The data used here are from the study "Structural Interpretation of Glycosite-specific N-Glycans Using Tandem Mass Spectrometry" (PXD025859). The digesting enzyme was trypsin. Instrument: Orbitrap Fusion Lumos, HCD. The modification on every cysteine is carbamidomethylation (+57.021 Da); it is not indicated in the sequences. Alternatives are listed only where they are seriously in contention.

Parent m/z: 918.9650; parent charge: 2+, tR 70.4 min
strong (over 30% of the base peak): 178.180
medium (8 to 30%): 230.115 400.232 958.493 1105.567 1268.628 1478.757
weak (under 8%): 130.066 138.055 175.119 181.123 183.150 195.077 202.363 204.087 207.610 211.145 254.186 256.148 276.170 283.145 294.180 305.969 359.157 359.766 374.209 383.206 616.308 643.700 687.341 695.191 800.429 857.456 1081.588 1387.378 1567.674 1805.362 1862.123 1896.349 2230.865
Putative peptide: TQEPIYFTGLASEPGAR
Confidence: 0.99
Chemical formula: C82H125N21O27
Theoretical neutral mass: 1835.9054 Da
Precursor mass error: +5.5 ppm
Backbone bonds with an ion: 11 of 16
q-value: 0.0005
Precursor neutral mass: 1835.915 Da
Cleavage: one end was not made by the enzyme
Order taken from the database: T1-Q2, P4-I5, S12-E13, P14-A16
Fragment ions: 175.12 -> y1 | 400.23 -> y4 | 616.31 -> y6 | 687.34 -> y7 | 800.43 -> y8 | 857.46 -> y9 | 958.49 -> y10 | 1105.57 -> y11 | 1268.63 -> y12 | 1478.76 -> y14 | 230.12 -> b2 | 359.16 -> b3 | 383.21 -> y4-NH3 | 374.21 -> internal PIY